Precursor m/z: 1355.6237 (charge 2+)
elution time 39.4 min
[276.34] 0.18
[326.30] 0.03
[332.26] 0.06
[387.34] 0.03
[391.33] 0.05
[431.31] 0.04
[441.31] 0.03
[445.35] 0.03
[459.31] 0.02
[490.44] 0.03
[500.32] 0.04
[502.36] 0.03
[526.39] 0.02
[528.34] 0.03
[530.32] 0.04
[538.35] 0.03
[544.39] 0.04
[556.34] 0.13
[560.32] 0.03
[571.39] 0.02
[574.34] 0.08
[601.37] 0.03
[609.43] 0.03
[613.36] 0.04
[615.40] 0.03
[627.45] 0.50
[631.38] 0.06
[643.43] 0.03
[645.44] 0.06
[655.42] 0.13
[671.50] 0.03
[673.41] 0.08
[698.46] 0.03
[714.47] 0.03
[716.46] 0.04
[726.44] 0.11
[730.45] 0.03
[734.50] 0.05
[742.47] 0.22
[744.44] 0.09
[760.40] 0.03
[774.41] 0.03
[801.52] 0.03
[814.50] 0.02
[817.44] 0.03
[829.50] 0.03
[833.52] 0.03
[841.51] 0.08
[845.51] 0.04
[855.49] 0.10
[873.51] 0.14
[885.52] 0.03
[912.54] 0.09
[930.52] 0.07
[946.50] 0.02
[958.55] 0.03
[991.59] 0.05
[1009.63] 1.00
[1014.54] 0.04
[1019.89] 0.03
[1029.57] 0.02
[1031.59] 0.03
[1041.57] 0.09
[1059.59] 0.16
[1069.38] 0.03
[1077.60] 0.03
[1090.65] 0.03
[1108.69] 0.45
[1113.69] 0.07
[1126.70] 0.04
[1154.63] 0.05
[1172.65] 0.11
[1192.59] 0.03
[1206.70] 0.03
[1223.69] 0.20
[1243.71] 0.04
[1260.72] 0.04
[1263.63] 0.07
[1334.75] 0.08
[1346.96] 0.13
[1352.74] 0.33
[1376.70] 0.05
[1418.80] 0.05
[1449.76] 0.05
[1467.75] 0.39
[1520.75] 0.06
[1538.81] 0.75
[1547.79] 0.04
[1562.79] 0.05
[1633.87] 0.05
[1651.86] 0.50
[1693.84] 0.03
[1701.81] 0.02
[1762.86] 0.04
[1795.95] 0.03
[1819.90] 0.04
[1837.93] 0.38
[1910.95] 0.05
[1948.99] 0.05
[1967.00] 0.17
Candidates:
#1 ELTDDVAEWLADEDVPAVDHVDTR (high)
Mods: none
Molecular formula: C116H176N30O45
Calculated monoisotopic mass: 2709.2406 Da
Bond coverage: 19 of 23
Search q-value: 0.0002
Measured neutral mass: 2709.233 Da
Fragment assignments:
| m/z | ion |
|---|---|
| 276.34 | y2 |
| 326.30 | b3-H2O |
| 391.33 | y3 |
| 431.31 | a4 |
| 441.31 | b4-H2O |
| 459.31 | b4 |
| 490.44 | y4 |
| 556.34 | b5-H2O |
| 574.34 | b5 |
| 609.43 | y5-H2O |
| 627.45 | y5 |
| 645.44 | a6 |
| 655.42 | b6-H2O |
| 673.41 | b6 |
| 716.46 | a7 |
| 726.44 | b7-H2O |
| 734.50 | y13++ |
| 742.47 | y6 |
| 744.44 | b7 |
| 841.51 | y7 |
| 845.51 | a8 |
| 855.49 | b8-H2O |
| 873.51 | b8 |
| 912.54 | y8 |
| 991.59 | y9-H2O |
| 1009.63 | y9 |
| 1031.59 | a9 |
| 1041.57 | b9-H2O |
| 1059.59 | b9 |
| 1090.65 | y10-H2O |
| 1108.69 | y10 |
| 1126.70 | y20++ |
| 1154.63 | b10-H2O |
| 1172.65 | b10 |
| 1206.70 | y11-NH3 |
| 1223.69 | y11 |
| 1243.71 | b11 |
| 1334.75 | y12-H2O |
| 1346.96 | parent-H2O++ |
| 1352.74 | y12 |
| 1449.76 | y13-H2O |
| 1467.75 | y13 |
| 1520.75 | y14-H2O |
| 1538.81 | y14 |
| 1633.87 | y15-H2O |
| 1651.86 | y15 |
| 1701.81 | b15 |
| 1819.90 | y16-H2O |
| 1837.93 | y16 |
| 1948.99 | y17-H2O |
| 1967.00 | y17 |

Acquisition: Experimental condition: run type: fraction series; organism: Candidatus Nanohaloarchaeum antarcticus with Halorubrum lacusprofundi (enrichment co-culture); material: cells (whole cell protein extract); extract: SDS-PAGE gel slice, in-gel trypsin digest; fraction: gel slice 52-95 kDa. Digestion enzyme: trypsin. Instrument = Orbitrap Fusion Lumos. Expect fragment mass errors of up to 0.5 m/z.